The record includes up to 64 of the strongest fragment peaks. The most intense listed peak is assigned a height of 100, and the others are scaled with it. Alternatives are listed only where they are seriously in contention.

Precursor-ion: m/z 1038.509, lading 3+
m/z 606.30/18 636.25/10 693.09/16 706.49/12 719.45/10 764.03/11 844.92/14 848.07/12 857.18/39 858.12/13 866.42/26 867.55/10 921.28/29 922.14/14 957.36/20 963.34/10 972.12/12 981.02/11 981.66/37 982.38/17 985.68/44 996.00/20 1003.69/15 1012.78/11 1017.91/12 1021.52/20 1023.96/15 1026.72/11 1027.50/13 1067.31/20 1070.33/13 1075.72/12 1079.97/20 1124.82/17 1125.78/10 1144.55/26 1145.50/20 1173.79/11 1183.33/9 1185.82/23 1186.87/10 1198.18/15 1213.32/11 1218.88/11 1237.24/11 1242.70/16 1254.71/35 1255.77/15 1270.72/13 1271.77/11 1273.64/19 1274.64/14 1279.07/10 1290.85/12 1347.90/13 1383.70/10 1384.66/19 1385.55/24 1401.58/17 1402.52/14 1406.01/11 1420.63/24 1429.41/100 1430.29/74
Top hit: GAKPLYDLVHGFLDSVQEYDFIADDSAK
Chance of being right: 99%
Mods: none; Molecular formula: C142H209N33O46; Share of listed intensity explained: 49%; Bond coverage: 12 of 27; Source protein: Prominin-1 (CGI_10026281, K1PJ91); Taxon: Magallana gigas; Neutral mass: 3112.505 Da; Residues whose order the peaks leave open: G1-K3, P4-Y6, D7-L13, S15-V16, A23-D24, D25-K28
Peak assignments: 606.30 is y6, 706.49 is b13++, 719.45 is y7, 764.03 is b14++, 857.18 is b16++, 866.42 is y8, 867.55 is y8 isotope, 921.28 is b17++, 981.66 is y9, 985.68 is b18++, 1067.31 is b19++, 1124.82 is b20++, 1144.55 is y10, 1145.50 is y10 isotope, 1198.18 is b21++, 1242.70 is y22++, 1254.71 is b22++, 1273.64 is y11, 1274.64 is y11 isotope, 1347.90 is b24++, 1384.66 is y12-NH3, 1401.58 is y12, 1402.52 is y12 isotope, 1429.41 is y25++

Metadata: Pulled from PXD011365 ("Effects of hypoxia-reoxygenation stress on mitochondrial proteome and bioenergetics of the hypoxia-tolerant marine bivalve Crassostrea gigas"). Organism of origin: Magallana gigas. The sample: material: gill mitochondria; extract: phosphoprotein-enriched mitochondrial proteins. Proteins were subjected to digestion with trypsin. Fragment m/z values are accurate only to about 0.5.